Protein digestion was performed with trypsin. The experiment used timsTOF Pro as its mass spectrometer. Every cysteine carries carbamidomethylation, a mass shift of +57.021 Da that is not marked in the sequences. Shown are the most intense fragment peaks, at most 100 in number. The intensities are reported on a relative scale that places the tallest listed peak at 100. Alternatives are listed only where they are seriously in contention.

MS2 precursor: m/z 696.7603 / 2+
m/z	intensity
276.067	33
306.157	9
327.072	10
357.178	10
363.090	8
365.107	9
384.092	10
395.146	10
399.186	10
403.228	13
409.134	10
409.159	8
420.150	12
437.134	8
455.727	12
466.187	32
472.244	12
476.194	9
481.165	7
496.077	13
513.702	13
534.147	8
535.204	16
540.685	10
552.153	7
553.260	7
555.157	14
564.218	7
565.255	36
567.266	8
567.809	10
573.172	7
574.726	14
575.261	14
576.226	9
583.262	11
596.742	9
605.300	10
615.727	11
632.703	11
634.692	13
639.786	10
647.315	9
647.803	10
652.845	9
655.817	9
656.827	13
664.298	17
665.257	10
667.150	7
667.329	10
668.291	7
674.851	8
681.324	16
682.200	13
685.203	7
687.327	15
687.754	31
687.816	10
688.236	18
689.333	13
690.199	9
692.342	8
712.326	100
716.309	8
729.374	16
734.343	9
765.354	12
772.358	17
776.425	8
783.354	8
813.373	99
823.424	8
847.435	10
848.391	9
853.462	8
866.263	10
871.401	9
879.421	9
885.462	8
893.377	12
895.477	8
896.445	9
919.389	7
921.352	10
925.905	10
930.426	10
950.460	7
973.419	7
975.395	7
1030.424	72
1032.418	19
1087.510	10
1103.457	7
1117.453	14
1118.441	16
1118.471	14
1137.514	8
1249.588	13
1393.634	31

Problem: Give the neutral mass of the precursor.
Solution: That works out to 1391.506 Da: (m/z − 1.00728) × 2.

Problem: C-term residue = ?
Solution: Arginine, symbol R.

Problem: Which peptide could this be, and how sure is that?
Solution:
1) CDSGCTFVCMR (almost certain, 99%)

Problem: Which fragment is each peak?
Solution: {"b(2)": 276.067, "y(2)": 306.157, "b(3)": 363.090, "y(3)": 466.187, "y(4)": 565.255, "precursor-H2O^2": 687.754, "precursor-NH3^2": 688.236, "y(5)": 712.326, "y(6)": 813.373, "y(7)": 973.419, "y(8)": 1030.424, "y(9)": 1117.453}

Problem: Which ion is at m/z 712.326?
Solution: The ion y(5) gives the peak at m/z 712.326; it corresponds to the last 5 residues (FVCMR), charge 1+.

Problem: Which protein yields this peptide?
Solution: Snaclec 1 (LOC106578890, A0A1S3NEN6, Salmo salar), residues 150 to 160; it is shared, with other genes numbering 1.

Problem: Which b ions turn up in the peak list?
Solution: b2 and b3.